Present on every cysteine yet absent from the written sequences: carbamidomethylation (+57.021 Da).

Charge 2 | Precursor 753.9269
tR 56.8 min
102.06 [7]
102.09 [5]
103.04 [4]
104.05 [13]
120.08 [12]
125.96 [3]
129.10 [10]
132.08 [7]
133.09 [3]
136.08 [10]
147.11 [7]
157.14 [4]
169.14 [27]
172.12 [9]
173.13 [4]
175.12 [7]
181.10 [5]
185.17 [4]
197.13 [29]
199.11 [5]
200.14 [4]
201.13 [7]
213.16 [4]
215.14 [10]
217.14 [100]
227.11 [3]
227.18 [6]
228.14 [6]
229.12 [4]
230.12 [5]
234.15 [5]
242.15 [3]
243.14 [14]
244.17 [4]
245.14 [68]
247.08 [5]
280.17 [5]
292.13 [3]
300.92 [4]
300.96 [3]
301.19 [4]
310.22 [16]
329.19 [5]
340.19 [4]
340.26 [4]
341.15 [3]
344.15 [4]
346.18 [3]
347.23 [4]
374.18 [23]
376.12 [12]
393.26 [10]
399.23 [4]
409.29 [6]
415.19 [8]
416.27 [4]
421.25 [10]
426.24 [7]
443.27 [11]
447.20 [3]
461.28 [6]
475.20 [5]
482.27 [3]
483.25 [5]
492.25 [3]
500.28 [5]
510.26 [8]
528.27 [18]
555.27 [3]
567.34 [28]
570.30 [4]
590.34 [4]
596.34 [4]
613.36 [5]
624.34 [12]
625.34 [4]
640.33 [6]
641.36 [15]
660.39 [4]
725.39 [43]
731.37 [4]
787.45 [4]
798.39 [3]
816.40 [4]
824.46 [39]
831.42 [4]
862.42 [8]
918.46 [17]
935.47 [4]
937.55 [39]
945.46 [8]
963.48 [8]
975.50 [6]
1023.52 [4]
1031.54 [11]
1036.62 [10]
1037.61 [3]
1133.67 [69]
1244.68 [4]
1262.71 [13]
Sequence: MLEPVLVTYNLSK - 0.99
Calculated mass: 1505.8164 Da
Error: +15.2 ppm
Matched intensity: 65%
Bond coverage: 11 of 12
From protein: ATP-binding cassette domain-containing protein (RAK27_04960, A0AAW9K423)
Organism: Carnobacterium maltaromaticum
Residues whose order the peaks leave open: M1-L2
Assignments:
- 147.11: y1
- 234.15: y2
- 347.23: y3
- 461.28: y4
- 624.34: y5
- 725.39: y6
- 824.46: y7
- 937.55: y8
- 1036.62: y9
- 1133.67: y10
- 567.34: y10²⁺
- 1262.71: y11
- 245.14: b2
- 374.18: b3
- 570.30: b5
- 129.10: y1-H2O
- 443.27: y4-H2O
- 217.14: a2
- 346.18: a3
- 169.14: int. PV-CO
- 173.13: int. VT-CO
- 185.17: int. VL-CO
- 197.13: int. PV
- 199.11: int. EP-CO
- 200.14: int. NL-CO
- 201.13: int. VT
- 213.16: int. VL
- 215.14: int. LE-CO
- 227.11: int. EP
- 228.14: int. NL
- 243.14: int. LE
- 310.22: int. PVL
- 340.19: int. LEP
- 409.29: int. PVLV
- 492.25: int. TYNL
- 102.06: immonium E
- 104.05: immonium M
- 136.08: immonium Y

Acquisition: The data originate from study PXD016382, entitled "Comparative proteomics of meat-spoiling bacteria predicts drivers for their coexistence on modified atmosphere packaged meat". Recorded for this sample: material: bacterial cells; medium: meat simulation medium; time: exponential growth phase. Proteins were subjected to digestion with trypsin. Data were collected with HCD fragmentation on Q Exactive HF-X.